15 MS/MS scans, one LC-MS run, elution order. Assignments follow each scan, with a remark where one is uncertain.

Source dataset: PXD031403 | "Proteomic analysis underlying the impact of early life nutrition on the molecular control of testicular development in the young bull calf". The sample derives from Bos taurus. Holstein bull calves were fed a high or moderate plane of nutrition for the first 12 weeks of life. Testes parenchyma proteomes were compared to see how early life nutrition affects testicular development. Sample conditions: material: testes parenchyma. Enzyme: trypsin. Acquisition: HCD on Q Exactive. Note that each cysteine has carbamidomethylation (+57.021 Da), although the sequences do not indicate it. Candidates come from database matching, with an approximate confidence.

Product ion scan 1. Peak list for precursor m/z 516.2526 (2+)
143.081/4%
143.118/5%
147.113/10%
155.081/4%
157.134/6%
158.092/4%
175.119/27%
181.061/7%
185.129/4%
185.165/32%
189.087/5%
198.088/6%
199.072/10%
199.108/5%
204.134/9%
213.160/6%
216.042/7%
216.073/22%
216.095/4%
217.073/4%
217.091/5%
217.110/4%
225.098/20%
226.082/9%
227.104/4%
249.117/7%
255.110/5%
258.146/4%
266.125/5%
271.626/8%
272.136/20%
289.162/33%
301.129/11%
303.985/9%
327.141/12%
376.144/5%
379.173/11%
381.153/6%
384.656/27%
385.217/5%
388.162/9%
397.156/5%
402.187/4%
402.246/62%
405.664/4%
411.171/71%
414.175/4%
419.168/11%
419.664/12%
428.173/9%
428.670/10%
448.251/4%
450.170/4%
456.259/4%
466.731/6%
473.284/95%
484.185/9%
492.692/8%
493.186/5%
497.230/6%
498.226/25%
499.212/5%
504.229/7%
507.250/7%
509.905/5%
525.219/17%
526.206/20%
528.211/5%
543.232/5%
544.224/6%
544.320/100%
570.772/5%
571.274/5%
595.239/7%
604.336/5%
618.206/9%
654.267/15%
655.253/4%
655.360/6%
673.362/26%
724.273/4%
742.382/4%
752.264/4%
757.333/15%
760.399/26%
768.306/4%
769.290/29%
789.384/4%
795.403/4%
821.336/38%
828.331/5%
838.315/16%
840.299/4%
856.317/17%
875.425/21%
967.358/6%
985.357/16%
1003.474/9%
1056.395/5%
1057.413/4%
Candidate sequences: no confident match
Part of the spectrum fits: QNYHQDSEAAINR, charge 3, m/z 515.91; its peaks: y1 175.119, y2 289.162, y3 402.246, y4 473.284, b4 543.232, y5 544.320, y6 673.362, y7 760.399, y8 875.425, y9 1003.474

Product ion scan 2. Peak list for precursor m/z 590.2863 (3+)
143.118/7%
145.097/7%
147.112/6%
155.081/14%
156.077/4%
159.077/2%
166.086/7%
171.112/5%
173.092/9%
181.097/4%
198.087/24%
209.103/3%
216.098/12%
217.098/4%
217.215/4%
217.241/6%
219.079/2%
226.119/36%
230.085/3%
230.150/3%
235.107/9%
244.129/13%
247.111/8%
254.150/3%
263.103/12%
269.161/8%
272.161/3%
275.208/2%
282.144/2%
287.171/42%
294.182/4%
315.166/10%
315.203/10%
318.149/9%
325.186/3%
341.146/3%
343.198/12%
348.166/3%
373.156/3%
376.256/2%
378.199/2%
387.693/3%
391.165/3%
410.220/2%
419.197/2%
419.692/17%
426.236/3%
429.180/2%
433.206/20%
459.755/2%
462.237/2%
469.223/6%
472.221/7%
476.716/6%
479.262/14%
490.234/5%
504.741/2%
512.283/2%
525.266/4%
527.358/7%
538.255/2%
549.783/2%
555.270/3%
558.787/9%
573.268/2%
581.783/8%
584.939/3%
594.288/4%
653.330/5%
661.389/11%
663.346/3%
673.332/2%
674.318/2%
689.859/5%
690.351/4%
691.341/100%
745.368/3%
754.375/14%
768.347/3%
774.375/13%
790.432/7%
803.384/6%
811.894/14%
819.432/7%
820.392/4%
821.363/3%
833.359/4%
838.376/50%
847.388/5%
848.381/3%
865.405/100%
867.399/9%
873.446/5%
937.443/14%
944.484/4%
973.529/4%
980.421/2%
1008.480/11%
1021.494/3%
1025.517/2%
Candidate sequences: unassigned
Part of the spectrum fits: ATAVM(ox)PDGQFK, charge 2, m/z 590.79; its peaks: y1 147.112, b2 173.092, b3 244.129, y2 294.182, b4 343.198, y4 479.262, b5 490.234, y5 594.288, y6 691.341, y7 838.376, y8 937.443, y9 1008.480

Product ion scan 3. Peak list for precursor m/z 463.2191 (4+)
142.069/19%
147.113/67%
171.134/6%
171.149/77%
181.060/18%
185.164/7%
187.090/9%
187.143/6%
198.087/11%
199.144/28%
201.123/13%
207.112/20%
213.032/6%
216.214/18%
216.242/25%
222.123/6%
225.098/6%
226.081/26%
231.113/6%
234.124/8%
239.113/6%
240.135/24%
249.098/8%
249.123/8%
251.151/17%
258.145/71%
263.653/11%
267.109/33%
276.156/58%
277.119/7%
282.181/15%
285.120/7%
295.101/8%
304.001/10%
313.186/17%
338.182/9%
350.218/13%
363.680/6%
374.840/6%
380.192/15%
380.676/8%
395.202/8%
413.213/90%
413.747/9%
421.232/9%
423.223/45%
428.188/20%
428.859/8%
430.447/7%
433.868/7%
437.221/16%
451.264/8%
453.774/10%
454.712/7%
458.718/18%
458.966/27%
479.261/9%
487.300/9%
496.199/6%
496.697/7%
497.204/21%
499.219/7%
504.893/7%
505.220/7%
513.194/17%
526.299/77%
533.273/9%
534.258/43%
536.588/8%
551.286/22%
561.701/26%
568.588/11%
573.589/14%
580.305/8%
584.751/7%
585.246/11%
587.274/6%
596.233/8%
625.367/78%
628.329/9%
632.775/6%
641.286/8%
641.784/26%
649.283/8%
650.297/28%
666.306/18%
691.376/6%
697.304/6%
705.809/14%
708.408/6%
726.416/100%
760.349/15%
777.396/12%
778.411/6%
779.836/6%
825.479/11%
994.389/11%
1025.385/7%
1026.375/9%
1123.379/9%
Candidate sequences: no reliable match

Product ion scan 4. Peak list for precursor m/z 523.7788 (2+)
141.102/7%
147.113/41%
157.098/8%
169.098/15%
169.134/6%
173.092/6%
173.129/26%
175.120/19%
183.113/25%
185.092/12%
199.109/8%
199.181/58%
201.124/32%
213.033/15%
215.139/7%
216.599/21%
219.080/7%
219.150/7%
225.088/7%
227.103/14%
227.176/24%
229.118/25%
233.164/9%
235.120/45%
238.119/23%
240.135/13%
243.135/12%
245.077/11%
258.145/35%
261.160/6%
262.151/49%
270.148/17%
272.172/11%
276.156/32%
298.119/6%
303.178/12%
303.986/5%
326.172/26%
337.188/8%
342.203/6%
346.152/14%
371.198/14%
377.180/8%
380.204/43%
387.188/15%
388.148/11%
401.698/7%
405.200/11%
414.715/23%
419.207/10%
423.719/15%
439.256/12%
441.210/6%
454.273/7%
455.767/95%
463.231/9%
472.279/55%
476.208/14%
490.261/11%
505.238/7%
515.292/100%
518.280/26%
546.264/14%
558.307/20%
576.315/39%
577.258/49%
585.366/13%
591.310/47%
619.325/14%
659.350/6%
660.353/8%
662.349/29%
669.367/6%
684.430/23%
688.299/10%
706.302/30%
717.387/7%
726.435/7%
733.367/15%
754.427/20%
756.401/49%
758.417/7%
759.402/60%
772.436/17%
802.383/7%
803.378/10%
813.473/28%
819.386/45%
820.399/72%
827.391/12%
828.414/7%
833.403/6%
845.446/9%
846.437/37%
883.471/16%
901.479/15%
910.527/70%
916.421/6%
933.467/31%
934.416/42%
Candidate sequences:
1) SLLRCNQR - 50%
2) something unlisted - 50%
Marked peaks:
175.120: y1
303.178: y2
577.258: y4
733.367: y5
846.437: y6
423.719: y6++
201.124: b2
183.113: b2-H2O
173.129: a2
Another precursor seems to contribute: HPEVLPVEK, charge 2, m/z 524.30; its peaks: y1 147.113, b2 235.120, y2 276.156, b4 463.231, y4 472.279, b5 576.315, y5 585.366, y6 684.430, b7 772.436, y7 813.473, b8 901.479, y8 910.527

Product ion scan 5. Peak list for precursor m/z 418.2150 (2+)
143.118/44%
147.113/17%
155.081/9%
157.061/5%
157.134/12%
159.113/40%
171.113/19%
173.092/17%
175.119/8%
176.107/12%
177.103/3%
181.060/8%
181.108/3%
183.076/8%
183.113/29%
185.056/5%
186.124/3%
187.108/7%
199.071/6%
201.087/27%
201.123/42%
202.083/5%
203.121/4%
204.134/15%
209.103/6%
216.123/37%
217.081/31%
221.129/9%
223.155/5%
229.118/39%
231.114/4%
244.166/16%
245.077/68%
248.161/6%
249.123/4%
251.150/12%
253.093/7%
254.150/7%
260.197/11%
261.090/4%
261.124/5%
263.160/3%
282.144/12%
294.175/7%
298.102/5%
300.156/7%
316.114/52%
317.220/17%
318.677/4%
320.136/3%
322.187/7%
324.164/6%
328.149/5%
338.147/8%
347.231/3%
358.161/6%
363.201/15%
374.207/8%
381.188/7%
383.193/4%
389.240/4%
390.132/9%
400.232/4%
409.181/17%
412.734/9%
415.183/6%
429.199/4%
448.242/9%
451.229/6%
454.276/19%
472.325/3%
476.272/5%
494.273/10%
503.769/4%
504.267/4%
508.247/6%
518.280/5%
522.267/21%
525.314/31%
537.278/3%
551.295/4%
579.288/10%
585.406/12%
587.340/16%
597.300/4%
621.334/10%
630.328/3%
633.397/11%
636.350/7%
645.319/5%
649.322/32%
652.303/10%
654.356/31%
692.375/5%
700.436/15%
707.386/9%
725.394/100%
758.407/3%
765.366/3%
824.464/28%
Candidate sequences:
1) SVMEELK - 65%
2) something unlisted - 35%
Marked peaks:
147.113: y1
260.197: y2
389.240: y3
518.280: y4
649.322: y5
187.108: b2
159.113: a2

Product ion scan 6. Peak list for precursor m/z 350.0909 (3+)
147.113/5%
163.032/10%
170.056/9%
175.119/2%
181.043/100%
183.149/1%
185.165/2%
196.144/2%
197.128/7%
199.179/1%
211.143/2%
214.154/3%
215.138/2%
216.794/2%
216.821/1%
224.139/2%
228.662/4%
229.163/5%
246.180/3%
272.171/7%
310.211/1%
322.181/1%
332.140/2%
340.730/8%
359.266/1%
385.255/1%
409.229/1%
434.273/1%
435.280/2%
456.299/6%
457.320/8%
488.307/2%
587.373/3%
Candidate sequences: none found

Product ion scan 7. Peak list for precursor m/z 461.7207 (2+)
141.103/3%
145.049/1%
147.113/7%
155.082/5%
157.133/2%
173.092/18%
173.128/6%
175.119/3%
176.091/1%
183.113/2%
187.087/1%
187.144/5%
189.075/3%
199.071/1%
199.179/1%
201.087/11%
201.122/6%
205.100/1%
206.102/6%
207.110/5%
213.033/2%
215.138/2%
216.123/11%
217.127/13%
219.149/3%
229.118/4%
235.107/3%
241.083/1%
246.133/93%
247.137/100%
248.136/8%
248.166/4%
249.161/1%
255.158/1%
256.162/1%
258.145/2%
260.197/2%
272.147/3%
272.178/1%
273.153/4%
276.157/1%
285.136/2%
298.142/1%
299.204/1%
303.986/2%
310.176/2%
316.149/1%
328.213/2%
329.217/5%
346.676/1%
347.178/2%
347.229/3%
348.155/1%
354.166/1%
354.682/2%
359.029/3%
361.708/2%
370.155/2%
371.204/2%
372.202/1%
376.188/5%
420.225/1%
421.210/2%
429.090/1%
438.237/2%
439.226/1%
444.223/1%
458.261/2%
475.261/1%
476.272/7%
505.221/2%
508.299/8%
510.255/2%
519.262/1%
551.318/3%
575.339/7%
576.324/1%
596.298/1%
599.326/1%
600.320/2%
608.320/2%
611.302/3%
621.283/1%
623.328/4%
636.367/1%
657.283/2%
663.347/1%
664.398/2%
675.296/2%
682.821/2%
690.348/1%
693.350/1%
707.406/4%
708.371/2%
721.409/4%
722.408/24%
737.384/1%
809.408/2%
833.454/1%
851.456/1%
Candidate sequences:
1) EAPWEYK - 45%
2) something unlisted - 55%
Marked peaks:
147.113: y1
310.176: y2
201.087: b2
298.142: b3
421.210: y3-H2O
173.092: a2
Another precursor seems to contribute: TMHFGTPTAYEK, charge 3, m/z 461.55; its peaks: y2 276.157, b3 370.155, y4 510.255, y5 611.302, b6 675.296, y7 809.408

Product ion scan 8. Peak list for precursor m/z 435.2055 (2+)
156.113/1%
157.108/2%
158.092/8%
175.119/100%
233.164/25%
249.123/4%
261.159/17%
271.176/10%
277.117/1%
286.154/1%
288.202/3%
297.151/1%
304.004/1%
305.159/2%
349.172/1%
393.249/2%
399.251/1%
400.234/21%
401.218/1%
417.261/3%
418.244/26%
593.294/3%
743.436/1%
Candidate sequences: unassigned

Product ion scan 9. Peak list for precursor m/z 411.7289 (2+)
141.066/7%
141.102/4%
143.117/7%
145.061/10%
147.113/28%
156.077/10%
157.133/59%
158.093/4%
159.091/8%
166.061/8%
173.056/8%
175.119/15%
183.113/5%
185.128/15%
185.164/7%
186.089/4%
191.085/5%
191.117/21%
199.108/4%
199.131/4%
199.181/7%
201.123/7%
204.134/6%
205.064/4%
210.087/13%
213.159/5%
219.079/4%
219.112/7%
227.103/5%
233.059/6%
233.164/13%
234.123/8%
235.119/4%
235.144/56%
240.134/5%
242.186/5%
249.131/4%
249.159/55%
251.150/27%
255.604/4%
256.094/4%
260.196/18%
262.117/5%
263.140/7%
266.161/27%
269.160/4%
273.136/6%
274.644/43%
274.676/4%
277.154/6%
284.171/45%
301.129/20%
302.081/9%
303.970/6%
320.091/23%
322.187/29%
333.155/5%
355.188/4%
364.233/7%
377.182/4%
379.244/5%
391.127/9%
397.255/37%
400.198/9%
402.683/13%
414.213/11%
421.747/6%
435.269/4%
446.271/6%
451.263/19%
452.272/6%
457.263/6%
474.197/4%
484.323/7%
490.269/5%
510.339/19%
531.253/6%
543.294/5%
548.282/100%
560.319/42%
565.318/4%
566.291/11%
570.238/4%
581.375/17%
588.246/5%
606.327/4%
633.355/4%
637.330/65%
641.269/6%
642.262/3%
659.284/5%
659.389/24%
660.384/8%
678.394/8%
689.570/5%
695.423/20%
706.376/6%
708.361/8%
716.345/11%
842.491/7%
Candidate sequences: none found
Part of the spectrum fits: DGM(ox)AFNALIHK, charge 3, m/z 411.54; its peaks: y1 147.113, b2 173.056, y2 284.171, b3 320.091, b4 391.127, y3 397.255, y4 510.339, y5 581.375, y6 695.423, y7 842.491

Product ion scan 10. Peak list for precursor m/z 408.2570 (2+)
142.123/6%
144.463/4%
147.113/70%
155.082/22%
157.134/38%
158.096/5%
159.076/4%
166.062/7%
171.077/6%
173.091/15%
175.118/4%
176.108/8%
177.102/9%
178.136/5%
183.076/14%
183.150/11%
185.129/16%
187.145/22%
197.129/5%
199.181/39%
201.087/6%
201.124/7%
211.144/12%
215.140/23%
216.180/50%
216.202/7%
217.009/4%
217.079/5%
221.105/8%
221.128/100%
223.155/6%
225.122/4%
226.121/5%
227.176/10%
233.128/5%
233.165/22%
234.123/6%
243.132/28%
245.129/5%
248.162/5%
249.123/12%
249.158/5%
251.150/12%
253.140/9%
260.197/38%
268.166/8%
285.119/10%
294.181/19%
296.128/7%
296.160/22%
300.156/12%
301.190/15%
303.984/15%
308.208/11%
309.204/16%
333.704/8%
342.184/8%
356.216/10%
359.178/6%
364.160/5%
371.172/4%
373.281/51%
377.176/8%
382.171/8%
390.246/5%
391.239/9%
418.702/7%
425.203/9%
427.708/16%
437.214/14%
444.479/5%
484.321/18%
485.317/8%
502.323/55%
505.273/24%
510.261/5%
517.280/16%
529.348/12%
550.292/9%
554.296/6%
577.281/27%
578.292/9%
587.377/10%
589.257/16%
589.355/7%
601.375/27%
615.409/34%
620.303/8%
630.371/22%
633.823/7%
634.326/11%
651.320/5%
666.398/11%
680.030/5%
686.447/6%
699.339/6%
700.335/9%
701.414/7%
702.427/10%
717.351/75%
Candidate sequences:
1) ITPLMIK - 50%
2) something unlisted - 50%
Marked peaks:
147.113: y1
260.197: y2
391.239: y3
601.375: y5
301.190: y5++
702.427: y6
215.140: b2
197.129: b2-H2O
294.181: b3-H2O
187.145: a2

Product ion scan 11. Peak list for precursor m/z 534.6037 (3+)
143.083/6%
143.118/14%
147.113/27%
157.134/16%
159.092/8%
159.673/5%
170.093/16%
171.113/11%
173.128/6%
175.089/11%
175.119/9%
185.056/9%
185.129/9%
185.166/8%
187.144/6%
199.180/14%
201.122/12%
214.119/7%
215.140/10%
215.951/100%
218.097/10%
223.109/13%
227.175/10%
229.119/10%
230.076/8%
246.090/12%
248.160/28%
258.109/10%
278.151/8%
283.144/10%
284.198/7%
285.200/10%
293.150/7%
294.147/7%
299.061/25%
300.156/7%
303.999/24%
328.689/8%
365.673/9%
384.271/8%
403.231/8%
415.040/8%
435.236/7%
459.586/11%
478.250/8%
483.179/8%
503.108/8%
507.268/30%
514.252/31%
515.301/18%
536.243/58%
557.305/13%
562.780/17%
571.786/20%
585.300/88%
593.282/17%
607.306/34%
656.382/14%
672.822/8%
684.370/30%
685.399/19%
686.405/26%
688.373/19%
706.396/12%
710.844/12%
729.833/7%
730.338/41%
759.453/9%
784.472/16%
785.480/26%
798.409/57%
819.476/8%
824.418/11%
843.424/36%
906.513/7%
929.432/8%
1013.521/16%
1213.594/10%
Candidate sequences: none found

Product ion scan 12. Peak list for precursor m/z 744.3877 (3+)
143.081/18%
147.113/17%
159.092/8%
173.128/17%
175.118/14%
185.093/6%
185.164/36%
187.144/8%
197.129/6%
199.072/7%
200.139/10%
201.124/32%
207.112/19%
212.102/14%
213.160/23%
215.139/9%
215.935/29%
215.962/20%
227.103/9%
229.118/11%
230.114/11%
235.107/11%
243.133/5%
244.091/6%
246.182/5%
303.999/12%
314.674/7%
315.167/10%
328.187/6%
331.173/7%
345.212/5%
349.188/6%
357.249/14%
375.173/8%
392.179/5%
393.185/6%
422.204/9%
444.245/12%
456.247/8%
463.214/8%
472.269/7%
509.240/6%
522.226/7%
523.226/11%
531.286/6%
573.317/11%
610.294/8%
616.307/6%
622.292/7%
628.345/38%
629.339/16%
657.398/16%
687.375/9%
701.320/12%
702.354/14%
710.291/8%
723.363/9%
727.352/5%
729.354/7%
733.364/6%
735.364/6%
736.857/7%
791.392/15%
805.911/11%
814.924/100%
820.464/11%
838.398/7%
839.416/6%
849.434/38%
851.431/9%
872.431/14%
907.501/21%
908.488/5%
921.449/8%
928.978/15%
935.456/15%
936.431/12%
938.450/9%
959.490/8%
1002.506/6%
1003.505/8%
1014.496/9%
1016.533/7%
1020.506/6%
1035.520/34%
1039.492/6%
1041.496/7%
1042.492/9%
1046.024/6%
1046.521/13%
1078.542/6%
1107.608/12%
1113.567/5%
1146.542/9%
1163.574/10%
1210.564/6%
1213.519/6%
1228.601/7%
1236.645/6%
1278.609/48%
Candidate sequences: not identified

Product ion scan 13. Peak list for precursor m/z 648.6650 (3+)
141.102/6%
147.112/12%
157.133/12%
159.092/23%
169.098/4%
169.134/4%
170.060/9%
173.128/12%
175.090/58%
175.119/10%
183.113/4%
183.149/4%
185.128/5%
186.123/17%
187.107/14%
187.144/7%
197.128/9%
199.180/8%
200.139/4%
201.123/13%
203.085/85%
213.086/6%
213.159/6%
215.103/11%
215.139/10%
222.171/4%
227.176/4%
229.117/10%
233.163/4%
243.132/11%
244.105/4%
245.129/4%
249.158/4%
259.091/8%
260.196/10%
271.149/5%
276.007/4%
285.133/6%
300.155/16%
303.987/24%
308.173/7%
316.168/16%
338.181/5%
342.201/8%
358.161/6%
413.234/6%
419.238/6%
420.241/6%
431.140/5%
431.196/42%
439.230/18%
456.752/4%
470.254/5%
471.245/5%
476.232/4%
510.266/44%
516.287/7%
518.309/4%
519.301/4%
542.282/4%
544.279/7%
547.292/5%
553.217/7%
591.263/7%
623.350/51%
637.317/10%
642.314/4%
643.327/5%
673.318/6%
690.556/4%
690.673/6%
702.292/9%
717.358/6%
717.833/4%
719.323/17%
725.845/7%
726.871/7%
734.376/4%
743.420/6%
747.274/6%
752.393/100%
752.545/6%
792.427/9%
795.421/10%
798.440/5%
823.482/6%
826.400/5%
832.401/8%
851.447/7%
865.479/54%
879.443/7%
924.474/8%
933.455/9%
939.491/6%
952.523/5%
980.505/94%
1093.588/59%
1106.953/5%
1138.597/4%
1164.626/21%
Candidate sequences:
1) WGTFSNLWEHNQAIIK - 60%
2) something unlisted - 40%
Marked peaks:
147.112: y1
260.196: y2
187.144: y3++
823.482: y7
952.523: y8
1138.597: y9
726.871: y12++
879.443: y15++
244.105: b2
159.092: immonium W
Another precursor seems to contribute: MALDIEIATYR, charge 2, m/z 648.34; its peaks: y1 175.119, b2 203.085, b3 316.168, y2 338.181, b4 431.196, y3 439.230, y4 510.266, b5 544.279, y5 623.350, b6 673.318, y6 752.393, y7 865.479, y8 980.505, y9 1093.588, y10 1164.626

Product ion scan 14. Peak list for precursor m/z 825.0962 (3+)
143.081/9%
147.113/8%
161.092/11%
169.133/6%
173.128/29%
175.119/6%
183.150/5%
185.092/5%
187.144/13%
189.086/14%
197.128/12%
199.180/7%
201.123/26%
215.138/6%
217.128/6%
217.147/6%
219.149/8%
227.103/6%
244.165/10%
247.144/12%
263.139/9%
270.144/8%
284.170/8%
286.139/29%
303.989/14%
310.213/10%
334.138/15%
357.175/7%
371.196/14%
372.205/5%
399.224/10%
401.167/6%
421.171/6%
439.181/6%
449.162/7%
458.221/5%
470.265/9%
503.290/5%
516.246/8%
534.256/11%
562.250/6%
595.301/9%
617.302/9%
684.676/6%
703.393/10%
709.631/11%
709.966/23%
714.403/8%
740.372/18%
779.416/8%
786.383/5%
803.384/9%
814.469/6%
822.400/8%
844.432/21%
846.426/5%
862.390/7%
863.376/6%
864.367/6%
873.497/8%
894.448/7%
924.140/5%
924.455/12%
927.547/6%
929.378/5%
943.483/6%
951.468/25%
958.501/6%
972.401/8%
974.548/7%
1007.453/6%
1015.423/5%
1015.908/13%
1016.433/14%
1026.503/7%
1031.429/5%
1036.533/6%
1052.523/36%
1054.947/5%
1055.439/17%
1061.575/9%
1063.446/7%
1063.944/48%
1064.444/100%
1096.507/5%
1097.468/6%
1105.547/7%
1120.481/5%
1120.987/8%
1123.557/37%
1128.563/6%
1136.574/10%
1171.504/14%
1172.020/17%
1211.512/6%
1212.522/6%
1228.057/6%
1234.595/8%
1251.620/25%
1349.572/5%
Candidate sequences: unknown
Part of the spectrum fits: ADVIQATGDAICIFR, charge 2, m/z 825.42; its peaks: y1 175.119, b3 286.139, b4 399.224, y4 595.301, y7 894.448, y8 951.468, y9 1052.523, y10 1123.557, y11 1251.620

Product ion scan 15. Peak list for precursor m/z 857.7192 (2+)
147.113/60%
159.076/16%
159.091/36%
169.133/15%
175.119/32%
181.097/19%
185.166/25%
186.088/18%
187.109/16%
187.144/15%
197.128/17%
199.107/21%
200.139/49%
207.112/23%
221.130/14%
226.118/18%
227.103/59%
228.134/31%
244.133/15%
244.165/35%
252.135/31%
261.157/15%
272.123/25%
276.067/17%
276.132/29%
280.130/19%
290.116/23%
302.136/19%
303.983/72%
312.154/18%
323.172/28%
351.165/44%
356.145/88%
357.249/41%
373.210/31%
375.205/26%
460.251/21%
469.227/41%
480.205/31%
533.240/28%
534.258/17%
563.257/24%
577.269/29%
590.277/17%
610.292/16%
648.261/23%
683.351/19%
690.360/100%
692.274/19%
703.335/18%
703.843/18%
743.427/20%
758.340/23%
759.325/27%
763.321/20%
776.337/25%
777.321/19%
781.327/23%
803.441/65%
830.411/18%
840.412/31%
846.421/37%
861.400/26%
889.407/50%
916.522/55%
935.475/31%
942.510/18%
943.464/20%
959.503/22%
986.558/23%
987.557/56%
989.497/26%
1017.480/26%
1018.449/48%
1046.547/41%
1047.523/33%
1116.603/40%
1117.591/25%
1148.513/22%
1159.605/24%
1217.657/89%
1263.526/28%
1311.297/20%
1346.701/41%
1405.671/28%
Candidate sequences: unidentified